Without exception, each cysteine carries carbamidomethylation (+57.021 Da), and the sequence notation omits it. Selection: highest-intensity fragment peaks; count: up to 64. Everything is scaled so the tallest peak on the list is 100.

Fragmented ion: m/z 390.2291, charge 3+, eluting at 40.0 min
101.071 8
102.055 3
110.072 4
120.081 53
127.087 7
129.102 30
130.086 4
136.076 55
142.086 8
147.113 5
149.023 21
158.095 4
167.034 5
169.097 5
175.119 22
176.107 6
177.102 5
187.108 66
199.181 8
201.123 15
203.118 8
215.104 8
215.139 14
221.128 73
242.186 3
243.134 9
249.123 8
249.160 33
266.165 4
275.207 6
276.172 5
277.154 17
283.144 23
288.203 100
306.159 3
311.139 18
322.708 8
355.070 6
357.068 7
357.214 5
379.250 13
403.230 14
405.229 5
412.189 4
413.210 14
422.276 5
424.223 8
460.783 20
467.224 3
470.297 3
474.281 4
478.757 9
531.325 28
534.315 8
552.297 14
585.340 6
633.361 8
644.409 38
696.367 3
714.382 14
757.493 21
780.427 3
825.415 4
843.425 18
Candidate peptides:
1) TFYLIKDIR - 99%
Calculated monoisotopic mass: 1167.6652 Da
Matched intensity: 61%
Backbone bonds with an ion: 8 of 8
Protein: Pescadillo homolog (PES1, O00541)
Location: 63-71
Neutral mass: 1167.665 Da
Order not shown by the fragments: none
Ions assigned:
immonium F 120.081
immonium Y 136.076
y1 175.119
a2 221.128
IK internal 242.186
b2 249.123
YL-CO internal 249.160
y4++ 266.165
YL internal 277.154
FY-CO internal 283.144
y2 288.203
FY internal 311.139
y5++ 322.708
IKD internal 357.214
y6++ 379.250
y3 403.230
b3 412.189
FYL internal 424.223
y7++ 460.783
LIKD internal 470.297
y4 531.325
y8++ 534.315
y5 644.409
y6 757.493

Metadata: Origin (species): Homo sapiens. The digestion used trypsin. Method used for fragmentation: HCD.